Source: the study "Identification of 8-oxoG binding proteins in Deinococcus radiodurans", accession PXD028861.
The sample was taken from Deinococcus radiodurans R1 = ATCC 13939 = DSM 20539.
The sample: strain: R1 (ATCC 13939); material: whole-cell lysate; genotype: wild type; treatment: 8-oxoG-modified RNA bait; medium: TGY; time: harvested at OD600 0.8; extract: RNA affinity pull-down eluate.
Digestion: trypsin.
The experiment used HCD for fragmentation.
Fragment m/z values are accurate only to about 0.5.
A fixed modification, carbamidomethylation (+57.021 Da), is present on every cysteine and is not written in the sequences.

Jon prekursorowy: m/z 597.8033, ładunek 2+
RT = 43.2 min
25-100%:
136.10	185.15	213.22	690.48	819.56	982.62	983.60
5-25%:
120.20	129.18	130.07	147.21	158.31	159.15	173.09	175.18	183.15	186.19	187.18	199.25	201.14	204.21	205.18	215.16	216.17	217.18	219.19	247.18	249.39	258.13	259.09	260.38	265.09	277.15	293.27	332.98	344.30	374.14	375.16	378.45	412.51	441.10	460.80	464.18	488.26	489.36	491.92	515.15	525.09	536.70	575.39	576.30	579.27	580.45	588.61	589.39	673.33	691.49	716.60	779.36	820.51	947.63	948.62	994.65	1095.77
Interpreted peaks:
y1	147.21
y2	204.21
y5	488.26
y6	575.39
y7	690.48
y8	819.56
y9	982.62
y9^2+	491.92
b2	213.22
y1-H2O	129.18
y7-NH3	673.33
a2	185.15
immonium Y	136.10
y7 iso1	691.49
y8 iso1	820.51
y9 iso1	983.60
Top candidate: VLYEDSGNIGK
Est. probability: 0.99
Formula: C52H83N13O19
Theoretical neutral mass: 1193.5928 Da
Share of listed intensity explained: 57%
Cleavages seen: 7 of 10
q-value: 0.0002
Source protein: Glycine--tRNA ligase (glyQS, Q9RSR5)
Protein positions: 434-444
Protein's organism: Deinococcus radiodurans